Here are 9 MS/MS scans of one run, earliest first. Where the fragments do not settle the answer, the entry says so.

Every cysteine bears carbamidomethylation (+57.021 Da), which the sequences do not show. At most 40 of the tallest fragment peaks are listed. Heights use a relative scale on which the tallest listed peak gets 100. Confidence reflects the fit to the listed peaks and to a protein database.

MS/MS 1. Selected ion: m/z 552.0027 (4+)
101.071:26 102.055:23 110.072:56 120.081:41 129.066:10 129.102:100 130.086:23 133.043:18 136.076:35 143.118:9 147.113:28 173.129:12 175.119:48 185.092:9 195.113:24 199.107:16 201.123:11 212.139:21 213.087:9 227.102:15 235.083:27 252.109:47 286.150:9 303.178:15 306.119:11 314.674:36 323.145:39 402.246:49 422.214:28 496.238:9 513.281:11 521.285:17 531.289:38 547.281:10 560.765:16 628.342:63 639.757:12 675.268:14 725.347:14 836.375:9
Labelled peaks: 175.119 y1, 303.178 y2, 402.246 y3, 531.289 y4, 628.342 y5, 314.674 y5 2+, 252.109 b2, 323.145 b3, 422.214 b4, 521.285 b5, 639.757 b11 2+, 286.150 y2-NH3, 513.281 y4-H2O, 235.083 b2-NH3, 306.119 b3-NH3, 185.092 internal-DP-CO, 199.107 internal-PE-CO, 213.087 internal-DP, 227.102 internal-PE, 101.071 imm Q, 102.055 imm E, 110.072 imm H, 133.043 imm C(cam)
Best hit: NHAVVCQGCHN[+0.9840]AIDPEVQR
Probability correct: 60%
Other contenders: NHAVVCQ[+0.9840]GCHNAIDPEVQR (prob. 35%)
Taxon: Homo sapiens
Observed mass: 2203.982 Da

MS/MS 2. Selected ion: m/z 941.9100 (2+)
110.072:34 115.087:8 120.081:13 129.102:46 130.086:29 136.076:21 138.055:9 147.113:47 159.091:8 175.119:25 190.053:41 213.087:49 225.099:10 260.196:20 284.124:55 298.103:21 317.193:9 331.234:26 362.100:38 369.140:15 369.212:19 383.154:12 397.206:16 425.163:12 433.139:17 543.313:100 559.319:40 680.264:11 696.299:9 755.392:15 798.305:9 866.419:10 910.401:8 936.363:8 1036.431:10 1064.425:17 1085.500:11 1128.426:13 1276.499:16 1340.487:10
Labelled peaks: 147.113 y1, 260.196 y2, 331.234 y3, 543.313 y5, 755.392 y7, 1085.500 y10, 1128.426 b10, 129.102 y1-H2O, 130.086 y1-NH3, 866.419 y8-NH3, 284.124 internal-PDA, 397.206 internal-PDAI, 425.163 internal-PDPD, 110.072 imm H
Best hit: [+43.0058]-M[+15.9949]NGALDHSDQPDPDAIK
Probability correct: 90%
Other contenders: none close
Modifications: carbamylation on the N-terminus and oxidation on M1
Share of listed intensity explained: 49%
Taxon: Homo sapiens
Observed mass: 1881.805 Da

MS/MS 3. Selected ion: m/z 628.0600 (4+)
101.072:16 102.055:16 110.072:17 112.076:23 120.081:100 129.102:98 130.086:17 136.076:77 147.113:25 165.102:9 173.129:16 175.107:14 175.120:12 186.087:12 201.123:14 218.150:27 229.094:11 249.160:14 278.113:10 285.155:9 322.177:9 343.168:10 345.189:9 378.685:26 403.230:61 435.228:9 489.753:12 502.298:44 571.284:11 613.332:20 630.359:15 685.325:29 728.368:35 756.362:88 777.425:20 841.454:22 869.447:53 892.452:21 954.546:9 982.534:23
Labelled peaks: 147.113 y1, 218.150 y2, 403.230 y4, 502.298 y5, 630.359 y6, 777.425 y7, 892.452 y8, 345.189 b3, 571.284 b5, 685.325 b6, 343.168 b6 2+, 756.362 b7, 378.685 b7 2+, 869.447 b8, 435.228 b8 2+, 982.534 b9, 129.102 y1-H2O, 130.086 y1-NH3, 201.123 y2-NH3, 613.332 y6-NH3, 728.368 a7, 841.454 a8, 186.087 internal-NA, 229.094 internal-NN, 278.113 internal-YN, 285.155 internal-QVG, 101.072 imm Q, 102.055 imm E, 120.081 imm F, 136.076 imm Y
Best hit: TSRPENAIIYNNNEDFQVGQAK at M+1
Probability correct: 90%
Other contenders: none close
Modifications: none
Share of listed intensity explained: 87%
Taxon: Homo sapiens
Observed mass: 2508.211 Da (M+1 peak)

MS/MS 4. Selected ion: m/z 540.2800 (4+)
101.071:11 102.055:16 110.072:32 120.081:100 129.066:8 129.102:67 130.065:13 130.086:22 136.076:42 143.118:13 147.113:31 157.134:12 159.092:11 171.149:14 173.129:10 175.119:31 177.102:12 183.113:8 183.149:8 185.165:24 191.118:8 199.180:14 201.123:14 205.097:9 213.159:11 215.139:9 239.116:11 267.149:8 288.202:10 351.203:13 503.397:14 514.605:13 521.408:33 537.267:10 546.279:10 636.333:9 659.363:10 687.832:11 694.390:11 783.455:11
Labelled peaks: 147.113 y1, 351.203 y3, 537.267 y5, 636.333 y6, 687.832 y13 2+, 129.102 y1-H2O, 130.086 y1-NH3, 102.055 a1, 110.072 imm H, 120.081 imm F
Best hit: EEVVLLTHGDSVDKVADGFK
Probability correct: 90%
Other contenders: none close
Modifications: none
Share of listed intensity explained: 43%
Taxon: Homo sapiens
Observed mass: 2157.091 Da

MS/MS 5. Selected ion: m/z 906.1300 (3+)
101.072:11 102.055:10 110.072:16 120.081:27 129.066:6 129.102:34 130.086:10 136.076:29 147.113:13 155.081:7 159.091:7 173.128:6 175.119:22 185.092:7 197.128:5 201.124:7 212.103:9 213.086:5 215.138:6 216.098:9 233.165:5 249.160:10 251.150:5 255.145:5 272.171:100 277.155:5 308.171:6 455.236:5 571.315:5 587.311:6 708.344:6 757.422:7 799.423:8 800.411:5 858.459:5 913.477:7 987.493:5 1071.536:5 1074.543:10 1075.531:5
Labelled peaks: 175.119 y1, 272.171 y2, 587.311 y5, 757.422 y7, 858.459 y8, 987.493 y9, 1074.543 y10, 799.423 b7, 913.477 b8, 1071.536 b10, 708.344 b13 2+, 255.145 y2-NH3, 215.138 a2, 173.128 internal-LS-CO, 185.092 internal-DP-CO, 201.124 internal-LS, 213.086 internal-DP, 216.098 internal-NT, 101.072 imm Q, 102.055 imm E
Best hit: IERETGINTGSQELLSETGISLDPR at M+1
Probability correct: 90%
Other contenders: none close
Modifications: none
Share of listed intensity explained: 54%
Taxon: Homo sapiens
Observed mass: 2715.368 Da (M+1 peak)

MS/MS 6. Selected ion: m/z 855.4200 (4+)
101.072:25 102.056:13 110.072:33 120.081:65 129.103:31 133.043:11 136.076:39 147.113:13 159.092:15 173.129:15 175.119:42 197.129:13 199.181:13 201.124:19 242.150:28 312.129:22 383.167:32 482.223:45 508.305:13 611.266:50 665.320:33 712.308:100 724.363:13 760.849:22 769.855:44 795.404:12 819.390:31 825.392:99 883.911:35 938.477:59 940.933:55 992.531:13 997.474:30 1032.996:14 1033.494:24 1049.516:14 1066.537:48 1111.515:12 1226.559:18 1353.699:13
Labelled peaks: 175.119 y1, 482.223 y3, 611.266 y4, 712.308 y5, 825.392 y6, 938.477 y7, 1066.537 y8, 312.129 b3, 383.167 b4, 724.363 b7, 795.404 b8, 1226.559 b11, 769.855 b14 2+, 819.390 b15 2+, 883.911 b16 2+, 940.933 b17 2+, 997.474 b18 2+, 665.320 b18 3+, 1032.996 b19 2+, 1049.516 y8-NH3, 760.849 b14-H2O 2+, 173.129 internal-SL-CO, 201.124 internal-SL, 242.150 internal-LQ, 101.072 imm Q, 102.056 imm E, 110.072 imm H, 120.081 imm F, 133.043 imm C(cam), 1033.494 b19 2+ iso1
Best hit: SSHAVELACRDPSQVENLASSLQLITECFR at M+1
Probability correct: 90%
Other contenders: none close
Modifications: only the fixed ones
Share of listed intensity explained: 86%
Taxon: Homo sapiens
Observed mass: 3417.651 Da (M+1 peak)

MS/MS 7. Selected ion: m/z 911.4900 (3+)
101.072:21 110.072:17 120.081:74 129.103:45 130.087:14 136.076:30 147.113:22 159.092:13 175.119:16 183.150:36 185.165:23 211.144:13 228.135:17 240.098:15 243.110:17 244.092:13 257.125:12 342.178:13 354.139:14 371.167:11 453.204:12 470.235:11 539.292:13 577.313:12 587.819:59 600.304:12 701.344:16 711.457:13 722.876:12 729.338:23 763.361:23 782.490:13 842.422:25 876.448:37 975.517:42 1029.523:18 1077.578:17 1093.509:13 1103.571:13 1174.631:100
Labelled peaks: 147.113 y1, 1077.578 y9, 539.292 y9 2+, 1174.631 y10, 587.819 y10 2+, 600.304 b5, 763.361 b6, 876.448 b7, 975.517 b8, 1103.571 b9, 722.876 b12 2+, 129.103 y1-H2O, 130.087 y1-NH3, 183.150 internal-IP-CO, 211.144 internal-IP, 228.135 internal-QV, 243.110 internal-QN, 244.092 internal-DQ, 257.125 internal-QQ, 342.178 internal-QNV, 371.167 internal-QQN, 470.235 internal-VQQN, 729.338 internal-PPFCNL, 101.072 imm Q, 120.081 imm F, 136.076 imm Y
Best hit: KDQVEYLVQQNVIPPFCNLLSVK at M+1
Probability correct: 90%
Other contenders: none close
Modifications: only the fixed ones
Share of listed intensity explained: 76%
Taxon: Homo sapiens
Observed mass: 2731.448 Da (M+1 peak)

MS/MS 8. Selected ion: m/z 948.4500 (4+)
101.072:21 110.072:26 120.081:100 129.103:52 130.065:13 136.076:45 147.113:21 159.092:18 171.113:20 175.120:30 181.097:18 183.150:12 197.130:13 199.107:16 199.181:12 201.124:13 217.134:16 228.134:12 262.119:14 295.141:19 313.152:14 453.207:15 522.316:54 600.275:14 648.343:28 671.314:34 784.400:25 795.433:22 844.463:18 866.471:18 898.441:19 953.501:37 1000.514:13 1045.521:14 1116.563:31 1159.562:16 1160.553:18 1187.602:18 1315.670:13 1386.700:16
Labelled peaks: 175.120 y1, 522.316 y4, 795.433 y6, 866.471 y7, 953.501 y8, 1116.563 y9, 1187.602 y10, 1315.670 y11, 1386.700 y12, 453.207 b4, 600.275 b5, 671.314 b6, 784.400 b7, 898.441 b8, 1045.521 b9, 1159.562 b10, 171.113 internal-GI, 181.097 internal-PT-H2O, 199.107 internal-PT, 228.134 internal-IN, 262.119 internal-NF, 295.141 internal-NPT-H2O, 313.152 internal-NPT, 101.072 imm Q, 110.072 imm H, 120.081 imm F, 136.076 imm Y
Best hit: VSHEFAINFNPTN[+0.9840]PFCSGVDGIAQAYSACLPHIR
Probability correct: 55%
Other contenders: VSHEFAINFN[+0.9840]PTNPFCSGVDGIAQAYSACLPHIR (prob. 20%); VSHEFAINFNPTNPFCSGVDGIAQAYSACLPHIR at M+1 (prob. 10%)
Taxon: Homo sapiens
Observed mass: 3789.771 Da

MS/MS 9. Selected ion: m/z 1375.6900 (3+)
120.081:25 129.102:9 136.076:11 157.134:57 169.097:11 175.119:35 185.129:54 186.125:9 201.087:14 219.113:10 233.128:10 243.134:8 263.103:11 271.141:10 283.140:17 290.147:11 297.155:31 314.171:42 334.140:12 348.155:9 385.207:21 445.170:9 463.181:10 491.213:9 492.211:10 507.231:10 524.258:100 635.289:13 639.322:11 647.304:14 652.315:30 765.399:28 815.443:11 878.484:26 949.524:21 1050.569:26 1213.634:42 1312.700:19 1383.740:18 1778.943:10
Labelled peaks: 175.119 y1, 290.147 y2, 524.258 y4, 652.315 y5, 765.399 y6, 878.484 y7, 949.524 y8, 1050.569 y9, 1213.634 y10, 1312.700 y11, 1383.740 y12, 1778.943 y16, 185.129 b2, 314.171 b3, 385.207 b4, 647.304 b6, 507.231 y4-NH3, 635.289 y5-NH3, 157.134 a2, 169.097 internal-PA, 201.087 internal-EA, 219.113 internal-AF, 243.134 internal-LE, 263.103 internal-FD, 271.141 internal-GVN, 283.140 internal-PAN, 297.155 internal-PAQ, 334.140 internal-AFD, 348.155 internal-EAF, 463.181 internal-EAFD, 491.213 internal-FDLD, 492.211 internal-PYSGS, 639.322 internal-PAQWGV, 120.081 imm F, 136.076 imm Y
Best hit: ALEAFDLDPAQWGVNVQPYSGSPANLAVYTALLQPHDR at M+1
Probability correct: 85%
Other contenders: none close
Modifications: none
Share of listed intensity explained: 94%
Taxon: Homo sapiens
Observed mass: 4124.048 Da (M+1 peak)

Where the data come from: Sample from Homo sapiens. The study maps proteome changes in primary human peripheral blood mononuclear cells upon inflammatory stimulation and subsequent dexamethasone treatment. This dataset holds the cytoplasmic protein fraction of untreated control cells from three donors, each analysed as four subsamples with two runs each. The proteins were cleaved with trypsin. Which fragmentation method? HCD.